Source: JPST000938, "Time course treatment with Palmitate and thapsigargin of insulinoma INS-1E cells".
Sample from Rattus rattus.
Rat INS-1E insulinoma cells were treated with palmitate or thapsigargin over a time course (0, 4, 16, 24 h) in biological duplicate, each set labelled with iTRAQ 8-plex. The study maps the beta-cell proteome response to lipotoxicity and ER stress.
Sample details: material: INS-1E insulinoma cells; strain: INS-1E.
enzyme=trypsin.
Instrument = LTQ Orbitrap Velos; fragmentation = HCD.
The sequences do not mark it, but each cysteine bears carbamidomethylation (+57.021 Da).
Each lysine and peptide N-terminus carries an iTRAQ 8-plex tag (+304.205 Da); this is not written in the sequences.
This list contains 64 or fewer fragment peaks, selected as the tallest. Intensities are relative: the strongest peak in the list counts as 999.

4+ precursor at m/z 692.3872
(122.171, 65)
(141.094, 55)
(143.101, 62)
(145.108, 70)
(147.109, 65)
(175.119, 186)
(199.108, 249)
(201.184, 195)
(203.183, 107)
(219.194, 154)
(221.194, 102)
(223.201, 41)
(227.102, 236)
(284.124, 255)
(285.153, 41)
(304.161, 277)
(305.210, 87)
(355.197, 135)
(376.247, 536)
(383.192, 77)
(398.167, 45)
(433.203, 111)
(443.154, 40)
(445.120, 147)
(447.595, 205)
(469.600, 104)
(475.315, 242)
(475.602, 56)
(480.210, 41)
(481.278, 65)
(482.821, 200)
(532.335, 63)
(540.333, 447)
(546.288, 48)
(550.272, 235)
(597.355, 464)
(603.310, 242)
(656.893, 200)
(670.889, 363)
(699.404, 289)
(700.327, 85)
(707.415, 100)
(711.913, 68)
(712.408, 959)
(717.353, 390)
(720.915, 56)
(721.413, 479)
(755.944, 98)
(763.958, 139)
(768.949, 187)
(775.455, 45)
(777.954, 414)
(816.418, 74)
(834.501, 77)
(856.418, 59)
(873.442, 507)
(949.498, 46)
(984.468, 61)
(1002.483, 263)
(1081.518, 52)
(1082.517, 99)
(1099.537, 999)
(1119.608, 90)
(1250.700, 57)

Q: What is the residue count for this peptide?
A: 20 residues.

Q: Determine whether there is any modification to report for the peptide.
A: The answer is no.

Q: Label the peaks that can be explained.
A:
y1 175.12
internal PE-28 199.11
internal PE 227.10
internal PEG 284.12
internal NGI 285.15
y2 304.16
cleaved tag 305.21
b1 376.25
internal PEGV 383.19
y3 433.20
b2 475.32
b4^2 482.82
b3 532.34
b5^2 540.33
y4 546.29
y10^2 550.27
b6^2 597.36
y5 603.31
b7^2 670.89
y6-17 700.33
b8-18^2 712.41
y6 717.35
b8^2 721.41
b9-18^2 768.95
b9^2 777.95
y7 816.42
b10^2 834.50
y8-17 856.42
y8 873.44
y9-18 984.47
y9 1002.48
y10-18 1081.52
y10-17 1082.52
y10 1099.54

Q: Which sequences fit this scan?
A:
1) AVGKDNFTLIPEGVNGIEER | 99%

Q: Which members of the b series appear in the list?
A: b1, b2, b3, b4, b5, b6, b7, b8, b9 and b10.

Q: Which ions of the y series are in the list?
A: y1, y2, y3, y4, y5, y6, y7, y8, y9 and y10.

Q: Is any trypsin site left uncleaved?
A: Cleavage was missed after K4, for a total of 1.